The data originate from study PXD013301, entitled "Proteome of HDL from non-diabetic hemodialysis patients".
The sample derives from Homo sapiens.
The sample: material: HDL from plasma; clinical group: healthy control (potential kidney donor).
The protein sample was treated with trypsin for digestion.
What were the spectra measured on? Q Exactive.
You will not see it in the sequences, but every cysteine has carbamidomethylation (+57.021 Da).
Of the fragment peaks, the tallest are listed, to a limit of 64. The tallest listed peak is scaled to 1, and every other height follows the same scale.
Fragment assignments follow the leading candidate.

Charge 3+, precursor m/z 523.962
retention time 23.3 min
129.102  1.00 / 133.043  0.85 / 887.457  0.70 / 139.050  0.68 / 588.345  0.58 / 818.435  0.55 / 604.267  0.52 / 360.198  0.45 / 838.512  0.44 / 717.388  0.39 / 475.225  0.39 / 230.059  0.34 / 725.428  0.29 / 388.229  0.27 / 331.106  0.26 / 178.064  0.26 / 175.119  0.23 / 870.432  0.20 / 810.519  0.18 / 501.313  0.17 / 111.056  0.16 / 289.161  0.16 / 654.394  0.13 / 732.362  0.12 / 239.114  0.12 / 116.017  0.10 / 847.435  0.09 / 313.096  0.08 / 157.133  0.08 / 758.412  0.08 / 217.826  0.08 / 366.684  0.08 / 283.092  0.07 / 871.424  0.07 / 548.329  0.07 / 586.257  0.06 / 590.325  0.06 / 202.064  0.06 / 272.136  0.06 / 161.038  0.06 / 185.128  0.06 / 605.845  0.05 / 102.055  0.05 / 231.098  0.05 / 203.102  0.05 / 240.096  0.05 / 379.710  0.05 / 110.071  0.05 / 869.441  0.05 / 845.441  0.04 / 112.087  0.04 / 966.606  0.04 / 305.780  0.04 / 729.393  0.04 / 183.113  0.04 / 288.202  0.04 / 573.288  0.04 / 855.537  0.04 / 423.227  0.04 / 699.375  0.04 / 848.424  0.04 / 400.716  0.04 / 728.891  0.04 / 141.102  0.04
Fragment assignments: 175.119 (y1) | 360.198 (y4) | 475.225 (y5) | 604.267 (y6) | 732.362 (y7) | 366.684 (y7 2+) | 845.441 (y8) | 423.227 (y8 2+) | 728.891 (y14 2+) | 185.128 (b2) | 654.394 (b6) | 725.428 (b7) | 838.512 (b8) | 966.606 (b9) | 548.329 (b10 2+) | 605.845 (b11 2+) | 586.257 (y6-H2O) | 157.133 (a2) | 810.519 (a8) | 102.055 (imm(E)) | 112.087 (imm(R-NH3)) | 729.393 (y14 2+ iso1)
Proposed sequence: LAARLEALKEN[Deamidated]GGAR
Confidence in the match: 99%
Next best: none close
PTMs: deamidation on N11 | Formula: C66H116N22O22 | Intensity explained: 30% | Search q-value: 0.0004 | Source protein: Apolipoprotein A-I (APOA1, P02647) | Position in protein: 198-212 | Observed mass: 1568.864 Da